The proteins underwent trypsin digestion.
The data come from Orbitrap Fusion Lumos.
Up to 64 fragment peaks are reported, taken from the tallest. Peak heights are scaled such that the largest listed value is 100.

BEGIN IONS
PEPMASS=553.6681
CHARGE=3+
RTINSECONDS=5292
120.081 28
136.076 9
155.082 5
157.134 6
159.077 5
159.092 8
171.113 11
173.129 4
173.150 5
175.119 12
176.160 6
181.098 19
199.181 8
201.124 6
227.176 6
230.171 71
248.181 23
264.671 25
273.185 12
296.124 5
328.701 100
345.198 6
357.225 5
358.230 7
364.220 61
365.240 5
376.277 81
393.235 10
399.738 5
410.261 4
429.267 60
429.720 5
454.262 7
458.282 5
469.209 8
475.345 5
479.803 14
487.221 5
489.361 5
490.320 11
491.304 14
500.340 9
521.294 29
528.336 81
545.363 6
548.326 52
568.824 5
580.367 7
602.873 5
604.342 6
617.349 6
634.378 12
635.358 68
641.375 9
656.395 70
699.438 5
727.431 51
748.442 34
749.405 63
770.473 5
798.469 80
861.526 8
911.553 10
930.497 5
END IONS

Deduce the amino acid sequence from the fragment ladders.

The uncharged mass of the precursor at m/z 553.6681 (3+) is 1657.982 Da.

From a start of water plus a proton (19.018), the y ions read from the C-terminal end:
y1 376.277: +357.259 = K(+229.16)
y2 491.304: +115.027 = D
y3 548.326: +57.022 = G
y4 635.358: +87.032 = S
y5 748.442: +113.084 = L/I
y6 861.526: +113.084 = L/I
Step from the last y ion to MH+: 797.46 = an open gap

b series, reading in from the N-terminus, initial value a proton (1.007):
b ion 358.230: +357.223 = a gap consistent with Q, or A + G, after taking off the terminal +229.16
b ion 429.267: +71.037 = A
b ion 528.336: +99.069 = V
b ion 656.395: +128.059 = Q
b ion 727.431: +71.036 = A
b ion 798.469: +71.038 = A
b ion 911.553: +113.084 = L/I

Combined: [gap 357.223]AVQAALLSGDK[+229.1629]. These steps give only the mass of each gap. Any L could be I.

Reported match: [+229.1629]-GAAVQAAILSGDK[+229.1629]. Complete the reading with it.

Gap 357.223 -> [+229.1629]-GA (357.222)
Whole peptide: calculated 1657.977 Da, measured 1657.982.

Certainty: 99%
Fragment ions: internal AV = 171.11 | internal LS-28 = 173.13 | internal IL-28 = 199.18 | internal LS = 201.12 | internal IL = 227.18 | intact tag = 230.17 | b(2) = 358.23 | y(1) = 376.28 | b(3) = 429.27 | y(2) = 491.30 | a(4) = 500.34 | b(4) = 528.34 | y(3) = 548.33 | y(4)-18 = 617.35 | y(4) = 635.36 | b(5) = 656.40 | a(6) = 699.44 | b(6) = 727.43 | y(5) = 748.44 | a(7) = 770.47 | b(7) = 798.47 | y(6) = 861.53 | b(8) = 911.55